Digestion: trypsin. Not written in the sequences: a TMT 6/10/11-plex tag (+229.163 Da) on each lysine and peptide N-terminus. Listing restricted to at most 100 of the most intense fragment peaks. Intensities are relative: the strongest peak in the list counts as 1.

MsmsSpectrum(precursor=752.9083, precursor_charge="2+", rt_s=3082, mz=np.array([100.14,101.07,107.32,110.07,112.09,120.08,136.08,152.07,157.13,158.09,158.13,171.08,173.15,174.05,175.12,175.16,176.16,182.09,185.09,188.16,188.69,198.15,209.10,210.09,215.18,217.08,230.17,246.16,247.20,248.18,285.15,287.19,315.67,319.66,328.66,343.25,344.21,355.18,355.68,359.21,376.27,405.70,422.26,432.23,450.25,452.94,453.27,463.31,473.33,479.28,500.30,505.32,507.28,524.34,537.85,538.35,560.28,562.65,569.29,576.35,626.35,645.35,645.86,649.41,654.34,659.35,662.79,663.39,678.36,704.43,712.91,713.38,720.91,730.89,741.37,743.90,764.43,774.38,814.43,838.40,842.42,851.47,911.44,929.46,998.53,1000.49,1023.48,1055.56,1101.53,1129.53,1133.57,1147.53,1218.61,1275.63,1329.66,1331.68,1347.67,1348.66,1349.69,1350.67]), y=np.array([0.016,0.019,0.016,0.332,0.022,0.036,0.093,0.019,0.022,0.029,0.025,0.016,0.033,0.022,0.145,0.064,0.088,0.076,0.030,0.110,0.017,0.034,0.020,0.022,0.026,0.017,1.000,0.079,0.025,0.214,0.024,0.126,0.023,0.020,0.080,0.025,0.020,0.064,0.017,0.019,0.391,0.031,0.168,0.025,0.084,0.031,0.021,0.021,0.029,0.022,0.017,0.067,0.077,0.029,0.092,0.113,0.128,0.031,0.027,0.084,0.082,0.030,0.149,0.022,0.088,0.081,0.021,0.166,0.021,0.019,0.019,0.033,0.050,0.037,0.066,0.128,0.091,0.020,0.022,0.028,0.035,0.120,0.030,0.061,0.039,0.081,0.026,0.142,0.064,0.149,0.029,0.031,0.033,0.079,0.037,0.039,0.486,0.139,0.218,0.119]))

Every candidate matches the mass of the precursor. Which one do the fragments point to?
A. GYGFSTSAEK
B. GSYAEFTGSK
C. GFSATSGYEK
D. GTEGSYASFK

Option A: GYGFSTSAEK.

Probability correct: 99%
What each peak is:
m/z 120.08: F immonium
m/z 136.08: Y immonium
m/z 230.17: tag ion
m/z 287.19: b1
m/z 376.27: y1
m/z 422.26: a2
m/z 450.25: b2
m/z 479.28: a3
m/z 505.32: y2
m/z 507.28: b3
m/z 576.35: y3
m/z 626.35: a4
m/z 654.34: b4
m/z 663.39: y4
m/z 713.38: a5
m/z 741.37: b5
m/z 743.90: prec-H2O²⁺
m/z 764.43: y5
m/z 814.43: a6
m/z 842.42: b6
m/z 851.47: y6
m/z 911.44: b7-H2O
m/z 929.46: b7
m/z 998.53: y7
m/z 1000.49: b8
m/z 1055.56: y8
m/z 1101.53: a9
m/z 1129.53: b9
m/z 1218.61: y9